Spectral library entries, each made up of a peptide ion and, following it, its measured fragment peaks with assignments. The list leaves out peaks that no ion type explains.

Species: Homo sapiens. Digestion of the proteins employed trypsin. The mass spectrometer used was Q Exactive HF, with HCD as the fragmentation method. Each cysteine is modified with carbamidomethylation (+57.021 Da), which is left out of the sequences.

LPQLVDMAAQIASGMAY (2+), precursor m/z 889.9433
136.08 ... 11 (imm Y)
182.08 ... 35 (y1)
200.10 ... 18 (internal-AQ)
253.12 ... 19 (y2)
276.10 ... 18 (internal-SGM)
339.20 ... 19 (b3)
347.14 ... 15 (internal-ASGM)
551.36 ... 29 (b5)
797.42 ... 24 (b7)
868.46 ... 54 (b8)
939.50 ... 26 (b9)
1067.55 ... 100 (b10)
Probability: 0.99